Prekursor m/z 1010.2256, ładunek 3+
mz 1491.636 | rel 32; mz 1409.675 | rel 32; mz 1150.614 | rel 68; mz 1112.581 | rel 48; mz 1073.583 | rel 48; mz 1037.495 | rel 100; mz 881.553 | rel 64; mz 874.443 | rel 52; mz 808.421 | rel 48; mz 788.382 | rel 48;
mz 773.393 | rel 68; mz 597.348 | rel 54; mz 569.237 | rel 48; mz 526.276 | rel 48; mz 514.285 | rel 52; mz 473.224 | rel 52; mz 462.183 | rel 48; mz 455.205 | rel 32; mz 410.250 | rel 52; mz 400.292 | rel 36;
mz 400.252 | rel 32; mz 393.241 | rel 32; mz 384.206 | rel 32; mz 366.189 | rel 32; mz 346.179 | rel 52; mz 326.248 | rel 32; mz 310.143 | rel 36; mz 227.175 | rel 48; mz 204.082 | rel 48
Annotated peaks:
- y4, 400.252
- y7, 773.393
- y8, 874.443
- y9, 1037.495
- y10, 1150.614
- b3, 326.248
- b8, 881.553
Plausible peptides:
#1 VLLLSIQNPLYPITVDVLYTVC[+57.0215]NPVGK - 90%
PTMs: carbamidomethylation on C22; Explained intensity: 30%; Backbone bonds with an ion: 7 of 26; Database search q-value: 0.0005; Source protein: Heterogeneous nuclear ribonucleoprotein L-like (HNRNPLL, Q8WVV9); Position in protein: 168-194; Protein's organism: Homo sapiens; Order not shown by the fragments: V1-L3, L4-N8, P9-V17, V21-N23, P24-K27

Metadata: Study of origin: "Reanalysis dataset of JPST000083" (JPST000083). The sample material stems from Homo sapiens. Proteins were proteolysed with trypsin. Acquisition was done on TripleTOF 5600.